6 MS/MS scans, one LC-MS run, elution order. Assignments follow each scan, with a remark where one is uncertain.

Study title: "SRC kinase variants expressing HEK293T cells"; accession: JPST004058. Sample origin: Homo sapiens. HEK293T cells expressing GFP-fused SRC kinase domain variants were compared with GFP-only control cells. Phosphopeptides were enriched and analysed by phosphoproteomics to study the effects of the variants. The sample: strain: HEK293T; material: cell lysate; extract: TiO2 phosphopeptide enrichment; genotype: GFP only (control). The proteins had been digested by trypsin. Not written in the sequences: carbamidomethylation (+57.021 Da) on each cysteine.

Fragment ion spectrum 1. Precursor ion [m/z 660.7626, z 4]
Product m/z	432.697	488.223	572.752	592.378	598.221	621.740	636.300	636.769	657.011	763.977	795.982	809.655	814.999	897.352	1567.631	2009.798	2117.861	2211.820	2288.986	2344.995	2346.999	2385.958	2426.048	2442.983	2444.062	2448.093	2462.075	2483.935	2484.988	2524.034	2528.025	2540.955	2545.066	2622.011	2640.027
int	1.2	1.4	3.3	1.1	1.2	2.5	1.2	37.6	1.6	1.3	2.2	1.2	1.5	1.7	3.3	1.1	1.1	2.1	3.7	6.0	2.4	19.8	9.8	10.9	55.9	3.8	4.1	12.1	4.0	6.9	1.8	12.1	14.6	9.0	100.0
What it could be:
  VGPGNHGT(ph)EGSGGERHS(ph)DTDSDRR (0.40)
  VGPGNHGTEGS(ph)GGERHS(ph)DTDSDRR (0.30)
  VGPGNHGT(ph)EGS(ph)GGERHSDTDSDRR (0.10)
The peaks do not settle the modification site.
Fragment ions for the leading candidate:
y7 2+ 432.697
b11-H3PO4 2+ 488.223
y22 4+ 621.740
b18-H3PO4 2+ 897.352
y13 1567.631
b20-H3PO4 2009.798
y19-H3PO4 2117.861
b22-H3PO4 2211.820
y22-H3PO4 2385.958
y23-H3PO4 2442.983
y22 2483.935
y23 2540.955
p 2640.027

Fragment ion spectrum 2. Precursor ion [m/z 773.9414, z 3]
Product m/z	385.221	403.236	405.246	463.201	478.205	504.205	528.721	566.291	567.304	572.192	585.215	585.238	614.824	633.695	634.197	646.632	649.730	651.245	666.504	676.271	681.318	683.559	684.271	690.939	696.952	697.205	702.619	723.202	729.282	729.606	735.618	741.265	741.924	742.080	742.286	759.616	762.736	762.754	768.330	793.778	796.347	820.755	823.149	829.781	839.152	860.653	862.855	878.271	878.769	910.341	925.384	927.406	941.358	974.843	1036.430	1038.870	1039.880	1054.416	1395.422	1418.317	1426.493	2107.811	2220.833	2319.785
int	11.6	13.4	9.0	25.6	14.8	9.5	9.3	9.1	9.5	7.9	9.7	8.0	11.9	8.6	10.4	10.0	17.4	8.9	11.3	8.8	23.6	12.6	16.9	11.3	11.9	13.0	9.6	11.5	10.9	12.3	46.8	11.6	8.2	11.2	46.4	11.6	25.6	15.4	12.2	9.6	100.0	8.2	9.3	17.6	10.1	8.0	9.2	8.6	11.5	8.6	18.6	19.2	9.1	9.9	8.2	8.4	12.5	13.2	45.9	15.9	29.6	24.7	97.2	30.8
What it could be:
  KSLDS(ph)DES(ph)EDEEDDYQQK (0.45)
  KS(ph)LDSDES(ph)EDEEDDYQQK (0.30)
  KS(ph)LDS(ph)DESEDEEDDYQQK (0.10)
The peaks do not settle the modification site.
Fragment ions for the leading candidate:
y3-H2O 385.221
y3 403.236
y7 2+ 463.201
y4 566.291
y9 2+ 585.238
b10 2+ 633.695
b10 2+ isotope 634.197
y5 681.318
y11-H3PO4 2+ 684.271
b12 2+ 762.736
y6 796.347
y7 925.384
y8-H2O 1036.430
y8 1054.416
b11 1395.422
b12-H3PO4 1426.493

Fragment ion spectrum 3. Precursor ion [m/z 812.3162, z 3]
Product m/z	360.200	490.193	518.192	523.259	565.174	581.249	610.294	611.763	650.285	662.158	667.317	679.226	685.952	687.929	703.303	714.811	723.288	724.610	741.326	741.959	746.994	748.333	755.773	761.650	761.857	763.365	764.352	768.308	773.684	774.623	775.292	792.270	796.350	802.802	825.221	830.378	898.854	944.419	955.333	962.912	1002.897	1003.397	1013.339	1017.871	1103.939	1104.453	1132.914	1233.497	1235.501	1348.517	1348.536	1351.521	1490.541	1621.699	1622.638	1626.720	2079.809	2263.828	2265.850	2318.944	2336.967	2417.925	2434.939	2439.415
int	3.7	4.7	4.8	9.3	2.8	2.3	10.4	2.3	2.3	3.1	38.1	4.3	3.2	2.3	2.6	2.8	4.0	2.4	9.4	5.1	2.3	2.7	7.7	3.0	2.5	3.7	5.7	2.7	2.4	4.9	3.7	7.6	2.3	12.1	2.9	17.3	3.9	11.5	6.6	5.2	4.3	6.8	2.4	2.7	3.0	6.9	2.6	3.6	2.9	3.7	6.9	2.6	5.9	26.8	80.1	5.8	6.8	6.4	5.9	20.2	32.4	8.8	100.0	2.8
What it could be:
  LGSGS(ph)SAAS(ph)EEEEEEEEPPRR (0.25)
  LGSGSS(ph)AAS(ph)EEEEEEEEPPRR (0.15)
  LGSGS(ph)S(ph)AASEEEEEEEEPPRR (0.15)
  LGS(ph)GSSAAS(ph)EEEEEEEEPPRR (0.15)
The peaks do not settle the modification site.
Fragment ions for the leading candidate:
y10 2+ 650.285
y11 2+ 714.811
y20 3+ 774.623
y19 2+ 1132.914
y13-H3PO4 1626.720
y18-H3PO4 2079.809
p 2434.939

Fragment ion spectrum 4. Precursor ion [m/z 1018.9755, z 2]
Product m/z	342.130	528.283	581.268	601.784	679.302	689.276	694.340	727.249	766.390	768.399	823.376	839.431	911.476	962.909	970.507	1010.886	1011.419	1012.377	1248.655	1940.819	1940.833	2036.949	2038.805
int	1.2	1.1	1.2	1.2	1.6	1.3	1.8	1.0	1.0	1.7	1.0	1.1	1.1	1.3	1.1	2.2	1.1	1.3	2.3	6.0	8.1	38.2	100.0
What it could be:
  GPS(ph)PSSPTPPAAAAPAEQAPR (0.25)
  GPSPSSPT(ph)PPAAAAPAEQAPR (0.15)
  GPSPSS(ph)PTPPAAAAPAEQAPR (0.10)
  GPSPS(ph)SPTPPAAAAPAEQAPR (0.10)
The peaks do not settle the modification site.
Fragment ions for the leading candidate:
y16 2+ 766.390
y7 768.399
y8 839.431
p 2036.949

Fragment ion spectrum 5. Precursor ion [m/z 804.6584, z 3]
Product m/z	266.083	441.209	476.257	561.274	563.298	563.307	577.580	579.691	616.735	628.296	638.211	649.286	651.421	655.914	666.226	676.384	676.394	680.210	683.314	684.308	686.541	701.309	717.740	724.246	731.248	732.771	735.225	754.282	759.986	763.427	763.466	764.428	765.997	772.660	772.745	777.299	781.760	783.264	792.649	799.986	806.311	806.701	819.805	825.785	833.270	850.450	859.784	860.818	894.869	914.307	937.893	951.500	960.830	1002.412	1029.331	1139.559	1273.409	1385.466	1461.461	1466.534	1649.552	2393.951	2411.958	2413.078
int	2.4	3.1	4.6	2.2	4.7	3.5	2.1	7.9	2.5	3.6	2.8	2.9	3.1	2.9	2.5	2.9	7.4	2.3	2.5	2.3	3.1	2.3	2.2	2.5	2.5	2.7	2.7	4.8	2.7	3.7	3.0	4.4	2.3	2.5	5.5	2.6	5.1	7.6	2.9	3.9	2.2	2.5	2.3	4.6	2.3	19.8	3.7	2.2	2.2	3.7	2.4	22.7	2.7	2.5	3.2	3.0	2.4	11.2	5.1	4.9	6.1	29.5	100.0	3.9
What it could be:
  NKS(ph)ESQCDEDGMTSSLSESLK (0.70)
  NKSES(ph)QCDEDGMTSSLSESLK (0.30)
The peaks do not settle the modification site.
Fragment ions for the leading candidate:
b4-H3PO4 441.209
y9 2+ 476.257
y11-H2O 2+ 561.274
y5 563.307
b9 2+ 579.691
b11-H3PO4 2+ 616.735
y6 676.384
y13-H2O 2+ 683.314
b12 2+ 731.248
b13-H3PO4 2+ 732.771
b6 754.282
y7 763.427
b13-H2O 2+ 772.745
b13 2+ 781.760
b15-H3PO4 2+ 819.805
y8 850.450
b15-H2O 2+ 859.784
b7 914.307
y9 951.500
b8 1029.331
y11 1139.559
b10 1273.409
b12 1461.461
b14 1649.552
p 2411.958

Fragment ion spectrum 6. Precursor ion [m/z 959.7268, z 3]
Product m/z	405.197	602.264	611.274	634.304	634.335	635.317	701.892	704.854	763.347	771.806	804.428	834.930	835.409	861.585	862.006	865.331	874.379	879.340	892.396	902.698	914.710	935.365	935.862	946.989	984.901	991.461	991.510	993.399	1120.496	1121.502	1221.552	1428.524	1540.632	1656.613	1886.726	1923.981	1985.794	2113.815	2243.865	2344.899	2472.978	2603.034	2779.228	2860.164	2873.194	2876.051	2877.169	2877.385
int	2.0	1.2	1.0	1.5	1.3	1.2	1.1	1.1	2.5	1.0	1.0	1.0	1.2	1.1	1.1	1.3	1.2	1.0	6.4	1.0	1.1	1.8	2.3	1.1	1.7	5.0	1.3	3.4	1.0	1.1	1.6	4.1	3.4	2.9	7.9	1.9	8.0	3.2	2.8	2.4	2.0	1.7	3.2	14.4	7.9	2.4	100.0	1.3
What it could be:
  T(ph)ATDSDERIDDEIDTEVEETQEEK (0.35)
  TATDS(ph)DERIDDEIDTEVEETQEEK (0.35)
  TAT(ph)DSDERIDDEIDTEVEETQEEK (0.20)
The peaks do not settle the modification site.
Fragment ions for the leading candidate:
y3 405.197
y10-H2O 2+ 602.264
y10 2+ 611.274
y5 634.304
y6 763.347
y7-H2O 874.379
b15 2+ 879.340
y7 892.396
b16-NH3 2+ 935.365
b16-NH3 2+ isotope 935.862
b17-NH3 2+ 984.901
y8 991.461
b17 2+ 993.399
y9 1120.496
y9 isotope 1121.502
y10 1221.552
b12 1428.524
b14 1656.613
b16 1886.726
b17 1985.794
b19 2243.865
b20 2344.899
b21 2472.978
p 2877.169